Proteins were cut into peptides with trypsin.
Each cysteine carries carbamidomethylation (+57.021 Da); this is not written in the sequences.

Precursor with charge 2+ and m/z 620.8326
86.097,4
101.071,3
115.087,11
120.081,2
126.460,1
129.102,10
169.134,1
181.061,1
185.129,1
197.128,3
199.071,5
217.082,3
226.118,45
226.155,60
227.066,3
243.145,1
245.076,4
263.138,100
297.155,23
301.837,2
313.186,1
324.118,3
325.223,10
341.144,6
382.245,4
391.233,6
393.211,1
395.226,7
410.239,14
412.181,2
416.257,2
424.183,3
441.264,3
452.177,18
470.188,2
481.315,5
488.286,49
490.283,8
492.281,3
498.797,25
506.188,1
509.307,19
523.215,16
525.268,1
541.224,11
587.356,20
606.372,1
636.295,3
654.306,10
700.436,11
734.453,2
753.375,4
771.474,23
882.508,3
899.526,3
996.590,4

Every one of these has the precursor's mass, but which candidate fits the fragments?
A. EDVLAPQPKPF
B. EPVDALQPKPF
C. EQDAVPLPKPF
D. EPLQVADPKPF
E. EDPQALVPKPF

EDPQALVPKPF, labeled E.

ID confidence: 0.99
Ions assigned:
y2 263.138
y3 391.233
y4 488.286
y5 587.356
y6 700.436
y7 771.474
y8 899.526
y9 996.590
y9 2+ 498.797
b2 245.076
b4 470.188
b5 541.224
b6 654.306
b7 753.375
y8-NH3 882.508
y9-NH3 2+ 490.283
b2-H2O 227.066
b3-H2O 324.118
b4-H2O 452.177
b5-H2O 523.215
b6-H2O 636.295
a2 217.082
int. VP-CO 169.134
int. AL 185.129
int. VP 197.128
int. PQ 226.118
int. PK 226.155
int. PQA 297.155
int. QAL 313.186
int. VPK 325.223
int. DPQ 341.144
int. PQAL 410.239
int. DPQA 412.181
int. PQALV 509.307
imm. L/I 86.097
imm. Q 101.071
imm. F 120.081